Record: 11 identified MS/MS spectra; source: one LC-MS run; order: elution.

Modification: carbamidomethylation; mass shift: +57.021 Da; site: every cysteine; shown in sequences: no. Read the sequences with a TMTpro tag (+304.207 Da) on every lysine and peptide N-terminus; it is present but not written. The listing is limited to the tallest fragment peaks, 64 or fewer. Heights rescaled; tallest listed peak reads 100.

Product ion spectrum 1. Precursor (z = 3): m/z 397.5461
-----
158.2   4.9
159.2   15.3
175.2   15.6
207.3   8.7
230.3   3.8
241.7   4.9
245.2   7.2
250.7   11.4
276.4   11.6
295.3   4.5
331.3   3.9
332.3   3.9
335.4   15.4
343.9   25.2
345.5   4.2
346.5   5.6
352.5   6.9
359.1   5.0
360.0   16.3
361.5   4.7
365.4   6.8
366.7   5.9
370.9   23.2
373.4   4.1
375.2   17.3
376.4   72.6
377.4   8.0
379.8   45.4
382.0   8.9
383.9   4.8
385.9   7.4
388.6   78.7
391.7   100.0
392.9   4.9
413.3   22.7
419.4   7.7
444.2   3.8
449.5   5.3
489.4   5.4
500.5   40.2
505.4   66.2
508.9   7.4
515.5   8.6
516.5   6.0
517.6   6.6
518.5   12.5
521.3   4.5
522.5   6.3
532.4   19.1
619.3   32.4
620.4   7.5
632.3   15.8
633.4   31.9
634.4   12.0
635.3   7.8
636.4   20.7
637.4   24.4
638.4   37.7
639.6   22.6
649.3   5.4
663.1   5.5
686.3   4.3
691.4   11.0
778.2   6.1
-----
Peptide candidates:
1. AEWSHTR (prob. 0.98)
Modifications: only the fixed ones; Molecular formula: C46[13C]7H80N14[15N]2O15; Share of listed intensity explained: 41%; Order not shown by the fragments: none
Fragment assignments:
159.2 → W immonium
175.2 → y_1+
207.3 → y_3++
250.7 → y_4++
276.4 → y_2+
343.9 → y_5++
376.4 → b_1+
377.4 → b_1+ iso1
391.7 → prec-H2O+++
413.3 → y_3+
500.5 → y_4+
505.4 → b_2+
508.9 → b_6++
686.3 → y_5+
691.4 → b_3+

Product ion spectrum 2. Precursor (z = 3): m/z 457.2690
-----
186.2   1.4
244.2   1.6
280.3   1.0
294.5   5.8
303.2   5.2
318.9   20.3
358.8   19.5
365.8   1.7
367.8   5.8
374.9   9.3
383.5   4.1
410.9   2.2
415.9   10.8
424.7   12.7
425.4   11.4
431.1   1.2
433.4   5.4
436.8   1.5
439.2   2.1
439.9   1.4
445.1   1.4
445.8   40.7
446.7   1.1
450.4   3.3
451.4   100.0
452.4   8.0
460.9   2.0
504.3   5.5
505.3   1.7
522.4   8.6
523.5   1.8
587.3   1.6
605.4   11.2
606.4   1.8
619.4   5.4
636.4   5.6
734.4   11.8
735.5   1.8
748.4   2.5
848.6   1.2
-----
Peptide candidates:
1. QATENAK (prob. 0.99)
Modifications: only the fixed ones; Molecular formula: C46[13C]14H102N12[15N]4O19; Share of listed intensity explained: 72%; Order not shown by the fragments: Q1-A2
Fragment assignments:
303.2 → b_3++
318.9 → y_3++
358.8 → b_4-H2O++
367.8 → b_4++
383.5 → y_4++
415.9 → b_5-H2O++
424.7 → b_5++ or y_5-H2O++
451.4 → y_1+
452.4 → y_1+ iso1
504.3 → b_2+
505.3 → b_2+ iso1
522.4 → y_2+
523.5 → y_2+ iso1
605.4 → b_3+
606.4 → b_3+ iso1
619.4 → y_3-NH3+
636.4 → y_3+
734.4 → b_4+
735.5 → b_4+ iso1
748.4 → y_4-NH3+

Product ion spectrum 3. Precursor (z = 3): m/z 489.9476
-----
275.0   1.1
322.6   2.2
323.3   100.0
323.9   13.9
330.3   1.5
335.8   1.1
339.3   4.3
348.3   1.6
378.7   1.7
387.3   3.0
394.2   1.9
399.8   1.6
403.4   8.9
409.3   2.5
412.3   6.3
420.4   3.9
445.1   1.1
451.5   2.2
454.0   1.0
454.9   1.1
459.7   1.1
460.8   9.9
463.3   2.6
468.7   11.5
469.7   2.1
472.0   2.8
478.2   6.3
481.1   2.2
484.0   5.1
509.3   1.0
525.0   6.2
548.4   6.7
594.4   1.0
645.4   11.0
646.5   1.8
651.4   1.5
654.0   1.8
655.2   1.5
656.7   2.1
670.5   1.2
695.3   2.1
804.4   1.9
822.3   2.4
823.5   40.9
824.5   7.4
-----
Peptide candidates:
1. DSSTQPPK (prob. 0.99)
Modifications: only the fixed ones; Molecular formula: C51[13C]14H108N12[15N]4O21; Share of listed intensity explained: 73%; Order not shown by the fragments: S2-T4
Fragment assignments:
323.3 → y_3++
339.3 → b_4-H2O++
387.3 → y_4++
403.4 → b_5-H2O++
412.3 → b_5++
420.4 → b_1+
451.5 → y_1+
460.8 → b_6++
525.0 → y_7++
548.4 → y_2+
645.4 → y_3+
646.5 → y_3+ iso1
695.3 → b_4+
823.5 → b_5+
824.5 → b_5+ iso1

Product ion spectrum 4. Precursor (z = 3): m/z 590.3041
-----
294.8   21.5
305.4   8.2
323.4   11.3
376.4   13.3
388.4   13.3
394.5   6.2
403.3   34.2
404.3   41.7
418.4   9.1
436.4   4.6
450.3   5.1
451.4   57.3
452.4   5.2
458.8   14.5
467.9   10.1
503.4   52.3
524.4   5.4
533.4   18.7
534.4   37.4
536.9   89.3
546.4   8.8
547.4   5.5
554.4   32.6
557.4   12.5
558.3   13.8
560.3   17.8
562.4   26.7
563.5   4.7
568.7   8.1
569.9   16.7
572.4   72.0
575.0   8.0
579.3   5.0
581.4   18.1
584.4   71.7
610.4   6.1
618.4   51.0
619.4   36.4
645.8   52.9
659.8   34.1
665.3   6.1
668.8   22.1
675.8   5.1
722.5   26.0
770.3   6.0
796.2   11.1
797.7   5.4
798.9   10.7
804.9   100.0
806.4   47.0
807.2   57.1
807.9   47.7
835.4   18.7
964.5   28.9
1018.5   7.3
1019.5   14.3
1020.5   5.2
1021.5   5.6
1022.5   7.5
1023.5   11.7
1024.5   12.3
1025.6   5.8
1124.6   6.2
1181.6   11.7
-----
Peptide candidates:
1. NDMGLECGHK (prob. 0.99)
Modifications: only the fixed ones; Molecular formula: C61[13C]14H123N17[15N]4O23S2; Share of listed intensity explained: 32%; Order not shown by the fragments: none
Fragment assignments:
294.8 → y_2++
323.4 → y_3++
403.3 → y_4++
418.4 → b_5++
451.4 → y_1+
452.4 → y_1+ iso1
458.8 → y_5-H2O++
467.9 → y_5++
524.4 → y_6++
534.4 → b_2+
584.4 → prec-H2O+++
618.4 → y_8++
659.8 → b_9++
665.3 → b_3+
675.8 → y_9++
722.5 → b_4+
835.4 → b_5+
964.5 → b_6+
1124.6 → b_7+
1181.6 → b_8+

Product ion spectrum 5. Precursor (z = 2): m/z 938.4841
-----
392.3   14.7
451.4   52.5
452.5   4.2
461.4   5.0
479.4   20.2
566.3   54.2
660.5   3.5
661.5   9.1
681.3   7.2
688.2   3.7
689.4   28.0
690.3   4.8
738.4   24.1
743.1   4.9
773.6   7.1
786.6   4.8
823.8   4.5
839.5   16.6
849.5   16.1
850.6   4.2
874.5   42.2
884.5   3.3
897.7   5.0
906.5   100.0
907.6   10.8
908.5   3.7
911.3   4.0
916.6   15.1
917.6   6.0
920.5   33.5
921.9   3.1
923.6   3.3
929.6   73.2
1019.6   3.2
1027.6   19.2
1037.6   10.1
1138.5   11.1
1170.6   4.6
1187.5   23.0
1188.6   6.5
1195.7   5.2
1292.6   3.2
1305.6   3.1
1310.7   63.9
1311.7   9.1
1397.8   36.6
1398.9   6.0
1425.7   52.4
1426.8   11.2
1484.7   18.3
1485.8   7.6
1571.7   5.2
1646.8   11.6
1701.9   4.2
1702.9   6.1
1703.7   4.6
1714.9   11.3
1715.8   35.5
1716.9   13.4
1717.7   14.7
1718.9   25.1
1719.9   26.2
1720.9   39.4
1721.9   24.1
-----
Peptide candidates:
1. SSPICSTTGDDK (prob. 0.99)
Modifications: only the fixed ones; Molecular formula: C65[13C]14H132N16[15N]4O29S; Share of listed intensity explained: 56%; Order not shown by the fragments: P3-I4, S6-T7
Fragment assignments:
392.3 → b_1+
451.4 → y_1+ or a_2+
461.4 → b_2-H2O+
479.4 → b_2+
566.3 → y_2+
661.5 → a_4+
689.4 → b_4+
690.3 → b_4+ iso1
738.4 → y_4+
743.1 → y_11++
839.5 → y_5+
849.5 → b_5+
850.6 → b_5+ iso1
923.6 → y_6-NH3+
929.6 → prec-H2O++
1019.6 → b_7-H2O+
1027.6 → y_7+
1037.6 → b_7+
1138.5 → b_8+
1170.6 → y_8-NH3+
1187.5 → y_8+
1188.6 → y_8+ iso1
1195.7 → b_9+
1292.6 → b_10-H2O+
1310.7 → b_10+
1311.7 → b_10+ iso1
1397.8 → y_10+
1398.9 → y_10+ iso1
1425.7 → b_11+
1426.8 → b_11+ iso1
1484.7 → y_11+
1485.8 → y_11+ iso1

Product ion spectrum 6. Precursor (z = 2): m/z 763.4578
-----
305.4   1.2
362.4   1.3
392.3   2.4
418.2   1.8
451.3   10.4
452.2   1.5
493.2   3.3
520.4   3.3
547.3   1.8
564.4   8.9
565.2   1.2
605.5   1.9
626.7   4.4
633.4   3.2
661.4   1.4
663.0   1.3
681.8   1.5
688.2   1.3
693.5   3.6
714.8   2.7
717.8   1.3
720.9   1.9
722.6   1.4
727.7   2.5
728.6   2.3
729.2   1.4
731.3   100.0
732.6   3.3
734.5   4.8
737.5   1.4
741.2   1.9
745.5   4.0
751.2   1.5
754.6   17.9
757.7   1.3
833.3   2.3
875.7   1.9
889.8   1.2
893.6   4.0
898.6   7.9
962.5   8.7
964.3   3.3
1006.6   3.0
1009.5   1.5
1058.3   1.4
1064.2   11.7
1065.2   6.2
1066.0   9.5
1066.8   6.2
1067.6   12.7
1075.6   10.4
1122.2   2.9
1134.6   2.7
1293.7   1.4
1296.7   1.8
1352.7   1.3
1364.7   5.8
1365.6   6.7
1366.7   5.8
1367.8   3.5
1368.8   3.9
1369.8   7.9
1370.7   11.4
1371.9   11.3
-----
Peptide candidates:
1. SQLEAEIK (prob. 0.98)
Modifications: only the fixed ones; Molecular formula: C55[13C]14H118N12[15N]4O21; Share of listed intensity explained: 25%; Order not shown by the fragments: E4-A5
Fragment assignments:
392.3 → b_1+
451.3 → y_1+
452.2 → y_1+ iso1
520.4 → b_2+
564.4 → y_2+
565.2 → y_2+ iso1
633.4 → b_3+
693.5 → y_3+
734.5 → a_4+
745.5 → b_4-NH3+
754.6 → prec-H2O++
893.6 → y_5+
962.5 → b_6+
1006.6 → y_6+
1075.6 → b_7+
1134.6 → y_7+

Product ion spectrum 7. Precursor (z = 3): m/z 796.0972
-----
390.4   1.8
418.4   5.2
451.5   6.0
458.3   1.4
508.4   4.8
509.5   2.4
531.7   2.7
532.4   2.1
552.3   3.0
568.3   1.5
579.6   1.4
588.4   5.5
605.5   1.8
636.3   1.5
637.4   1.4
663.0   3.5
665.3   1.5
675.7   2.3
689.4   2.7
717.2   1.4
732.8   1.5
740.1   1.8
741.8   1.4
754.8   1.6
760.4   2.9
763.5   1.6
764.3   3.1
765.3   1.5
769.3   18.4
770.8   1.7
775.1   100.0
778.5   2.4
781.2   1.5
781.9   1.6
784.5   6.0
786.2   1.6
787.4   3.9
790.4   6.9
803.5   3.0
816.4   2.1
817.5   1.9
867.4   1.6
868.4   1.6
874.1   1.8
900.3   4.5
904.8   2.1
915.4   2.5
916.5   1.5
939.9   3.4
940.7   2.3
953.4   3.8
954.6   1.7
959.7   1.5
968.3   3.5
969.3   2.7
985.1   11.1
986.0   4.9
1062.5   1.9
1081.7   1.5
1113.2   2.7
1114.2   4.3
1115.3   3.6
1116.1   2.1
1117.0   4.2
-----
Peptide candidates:
1. LPTAEVM(ox)FCTLNTHK (prob. 0.99)
Modifications: oxidation on M7; Molecular formula: C93[13C]14H174N22[15N]4O30S2; Share of listed intensity explained: 12%; Order not shown by the fragments: P2-E5, F8-L11, T13-H14
Fragment assignments:
418.4 → b_1+
451.5 → y_1+
663.0 → y_8++
689.4 → y_3+
803.5 → y_4+
816.4 → b_5+
915.4 → b_6+
985.1 → y_14++

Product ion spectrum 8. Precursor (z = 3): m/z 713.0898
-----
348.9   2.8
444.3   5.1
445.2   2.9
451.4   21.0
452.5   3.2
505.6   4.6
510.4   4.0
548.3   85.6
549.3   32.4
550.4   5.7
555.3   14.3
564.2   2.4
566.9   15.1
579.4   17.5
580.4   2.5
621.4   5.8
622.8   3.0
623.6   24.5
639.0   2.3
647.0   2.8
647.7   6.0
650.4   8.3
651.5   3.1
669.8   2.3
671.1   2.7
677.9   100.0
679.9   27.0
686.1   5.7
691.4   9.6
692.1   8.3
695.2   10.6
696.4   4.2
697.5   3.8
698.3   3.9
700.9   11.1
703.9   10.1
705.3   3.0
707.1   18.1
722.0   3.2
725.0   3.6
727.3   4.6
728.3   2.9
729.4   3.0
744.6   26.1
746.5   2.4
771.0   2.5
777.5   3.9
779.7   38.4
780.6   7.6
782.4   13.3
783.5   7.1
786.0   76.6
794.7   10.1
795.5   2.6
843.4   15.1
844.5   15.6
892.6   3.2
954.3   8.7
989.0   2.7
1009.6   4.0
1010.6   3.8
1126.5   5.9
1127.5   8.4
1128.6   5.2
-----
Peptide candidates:
1. IASM(ox)APGALLLEAQK (prob. 0.99)
Modifications: oxidation on M4; Molecular formula: C83[13C]14H167N19[15N]4O27S; Share of listed intensity explained: 37%; Order not shown by the fragments: I1-A5, P6-A8
Fragment assignments:
451.4 → y_1+
452.5 → y_1+ iso1
510.4 → b_8++
548.3 → a_3+
566.9 → b_9++
579.4 → y_2+
580.4 → y_2+ iso1
623.6 → b_10++
650.4 → y_3+
651.5 → y_3+ iso1
679.9 → b_11++
744.6 → b_12++
779.7 → y_4+ or b_13++
794.7 → b_5+
892.6 → y_5+

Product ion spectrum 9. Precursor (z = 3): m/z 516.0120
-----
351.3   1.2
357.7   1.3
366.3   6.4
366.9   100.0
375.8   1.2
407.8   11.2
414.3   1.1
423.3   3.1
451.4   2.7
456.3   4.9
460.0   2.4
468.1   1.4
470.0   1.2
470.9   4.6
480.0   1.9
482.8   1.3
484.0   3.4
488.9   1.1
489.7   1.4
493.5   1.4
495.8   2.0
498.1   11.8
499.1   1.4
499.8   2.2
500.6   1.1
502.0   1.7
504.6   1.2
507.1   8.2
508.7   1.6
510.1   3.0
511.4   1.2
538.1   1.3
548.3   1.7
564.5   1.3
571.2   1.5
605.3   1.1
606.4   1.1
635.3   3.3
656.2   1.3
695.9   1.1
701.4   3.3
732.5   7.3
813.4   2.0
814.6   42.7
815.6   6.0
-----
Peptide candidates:
1. ILGILPPSK (prob. 0.99)
Modifications: only the fixed ones; Molecular formula: C61[13C]14H130N12[15N]4O17; Share of listed intensity explained: 73%; Order not shown by the fragments: I1-I4, P7-S8
Fragment assignments:
366.9 → y_4++
407.8 → b_5++
423.3 → y_5++
451.4 → y_1+
456.3 → b_6++
470.9 → y_6-H2O++
495.8 → b_7-H2O++
635.3 → y_3+
701.4 → b_4+
732.5 → y_4+
814.6 → b_5+
815.6 → b_5+ iso1

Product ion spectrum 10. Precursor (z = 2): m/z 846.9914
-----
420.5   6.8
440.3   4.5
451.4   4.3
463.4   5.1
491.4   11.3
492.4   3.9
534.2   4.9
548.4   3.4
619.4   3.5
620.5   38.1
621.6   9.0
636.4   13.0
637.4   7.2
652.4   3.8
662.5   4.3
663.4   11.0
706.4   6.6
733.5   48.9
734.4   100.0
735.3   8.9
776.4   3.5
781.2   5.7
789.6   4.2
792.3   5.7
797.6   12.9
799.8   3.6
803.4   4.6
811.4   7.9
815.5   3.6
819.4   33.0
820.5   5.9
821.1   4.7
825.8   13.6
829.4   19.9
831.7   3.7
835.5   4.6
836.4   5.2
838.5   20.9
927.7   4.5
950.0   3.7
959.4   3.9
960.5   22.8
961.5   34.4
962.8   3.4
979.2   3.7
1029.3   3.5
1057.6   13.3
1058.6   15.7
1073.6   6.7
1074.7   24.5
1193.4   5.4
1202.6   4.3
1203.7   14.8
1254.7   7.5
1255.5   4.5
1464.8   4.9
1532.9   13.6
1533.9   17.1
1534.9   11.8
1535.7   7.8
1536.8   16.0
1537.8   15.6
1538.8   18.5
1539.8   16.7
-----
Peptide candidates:
1. WELPQVPVPAPR (prob. 0.99)
Modifications: only the fixed ones; Molecular formula: C74[13C]7H126N18[15N]2O19; Share of listed intensity explained: 25%; Order not shown by the fragments: P4-V6, P7-V8, P9-R12
Fragment assignments:
440.3 → y_4+
463.4 → a_1+
491.4 → b_1+
492.4 → b_1+ iso1
619.4 → y_6-NH3+
620.5 → b_2+
621.6 → b_2+ iso1
636.4 → y_6+
637.4 → y_6+ iso1
733.5 → b_3+
960.5 → y_9+
1057.6 → b_6+
1073.6 → y_10+
1202.6 → y_11+

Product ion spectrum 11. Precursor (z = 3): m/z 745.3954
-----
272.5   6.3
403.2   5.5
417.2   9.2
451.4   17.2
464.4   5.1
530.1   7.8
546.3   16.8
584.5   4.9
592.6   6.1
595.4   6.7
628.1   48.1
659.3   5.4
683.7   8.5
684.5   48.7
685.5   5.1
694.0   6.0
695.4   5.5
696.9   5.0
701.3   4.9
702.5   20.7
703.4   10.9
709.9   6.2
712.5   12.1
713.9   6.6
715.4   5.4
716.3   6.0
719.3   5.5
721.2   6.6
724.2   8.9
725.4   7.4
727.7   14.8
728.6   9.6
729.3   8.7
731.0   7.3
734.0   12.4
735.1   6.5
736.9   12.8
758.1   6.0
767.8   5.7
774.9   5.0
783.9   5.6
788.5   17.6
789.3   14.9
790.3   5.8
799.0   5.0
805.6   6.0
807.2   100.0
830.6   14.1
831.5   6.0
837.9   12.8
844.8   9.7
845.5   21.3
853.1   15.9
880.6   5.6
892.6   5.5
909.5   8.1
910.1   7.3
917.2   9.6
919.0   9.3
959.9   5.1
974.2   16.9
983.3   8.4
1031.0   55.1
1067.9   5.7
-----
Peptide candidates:
1. LLALDPMMEQEIEEIR (prob. 0.90)
Modifications: only the fixed ones; Molecular formula: C91[13C]7H165N21[15N]2O31S2; Share of listed intensity explained: 22%; Order not shown by the fragments: L1-L4, P6-M8, E9-Q10
Fragment assignments:
417.2 → y_3+
546.3 → y_4+
595.4 → b_8++
659.3 → y_5+
715.4 → b_4+
724.2 → b_10++
788.5 → y_6+ or b_11++
830.6 → b_5+
831.5 → b_5+ iso1
844.8 → b_12++
974.2 → b_14++
1031.0 → b_15++

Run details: Sample: Homo sapiens. Sample conditions: material: cultured cells; health: pancreatic ductal adenocarcinoma (KRAS mutant); extract: total peptides (global proteome); multiplexed conditions: SCH772984 1 uM vs vehicle (DMSO), 1 h and 24 h; fraction: 16. The proteins underwent trypsin digestion. Peptides were fragmented with CID and the spectra were recorded on Orbitrap Fusion Lumos. Fragment tolerance: 0.5 m/z.